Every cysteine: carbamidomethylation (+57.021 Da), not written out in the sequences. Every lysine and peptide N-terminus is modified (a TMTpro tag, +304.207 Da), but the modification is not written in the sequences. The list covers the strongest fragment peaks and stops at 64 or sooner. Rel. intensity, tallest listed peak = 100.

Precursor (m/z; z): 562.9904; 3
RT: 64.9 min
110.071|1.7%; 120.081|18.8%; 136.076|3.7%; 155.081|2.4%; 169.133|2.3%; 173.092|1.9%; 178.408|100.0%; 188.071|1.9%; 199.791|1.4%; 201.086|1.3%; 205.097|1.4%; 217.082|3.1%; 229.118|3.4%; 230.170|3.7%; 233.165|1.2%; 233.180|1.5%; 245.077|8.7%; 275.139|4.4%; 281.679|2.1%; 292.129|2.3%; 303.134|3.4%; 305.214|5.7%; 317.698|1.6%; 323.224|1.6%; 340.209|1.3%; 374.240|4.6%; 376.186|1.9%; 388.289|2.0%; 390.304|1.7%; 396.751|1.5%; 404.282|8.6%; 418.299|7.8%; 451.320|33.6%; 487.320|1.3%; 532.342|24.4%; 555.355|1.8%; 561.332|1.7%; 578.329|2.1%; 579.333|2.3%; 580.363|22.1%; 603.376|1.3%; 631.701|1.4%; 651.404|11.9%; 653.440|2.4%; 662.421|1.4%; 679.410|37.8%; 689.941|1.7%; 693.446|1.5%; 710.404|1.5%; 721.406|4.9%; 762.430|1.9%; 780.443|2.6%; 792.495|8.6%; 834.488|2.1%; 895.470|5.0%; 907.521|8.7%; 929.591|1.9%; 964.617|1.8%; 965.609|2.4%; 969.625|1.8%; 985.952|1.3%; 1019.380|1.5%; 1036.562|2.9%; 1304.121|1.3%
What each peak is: [(451.320, "y1+"), (580.363, "y2+"), (651.404, "y3+"), (780.443, "y4+"), (895.470, "y5+"), (418.299, "b1+"), (532.342, "b2+"), (679.410, "b3+"), (792.495, "b4+"), (907.521, "b5+"), (1036.562, "b6+"), (281.679, "y2-H2O++"), (762.430, "y4-H2O+"), (390.304, "a1+"), (173.092, "internal EA-CO"), (201.086, "internal EA"), (217.082, "internal DE-CO"), (229.118, "internal LD"), (245.077, "internal DE"), (376.186, "internal FLD"), (120.081, "immonium F"), (305.214, "intact tag")]
Possible peptides:
- LNFLDEAEK | 99%
Modifications: only the fixed ones
Elemental formula: C64[13C]14H125N13[15N]4O23
Calculated monoisotopic mass: 1685.9485 Da
Share of listed intensity explained: 53%
Observed mass: 1685.949 Da

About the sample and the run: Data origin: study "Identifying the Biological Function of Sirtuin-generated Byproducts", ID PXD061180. The sample material stems from Homo sapiens. Sample conditions: strain: HCT116; material: cell lysate; extract: soluble fraction after 48-58 °C heat gradient; multiplexed treatments: water control, O-acetyl-ADP-ribose, ADP-ribose, nicotinamide, NAD, AMP (1 mM each). The peptides result from digestion with trypsin. Recorded with HCD fragmentation (instrument: Orbitrap Fusion Lumos).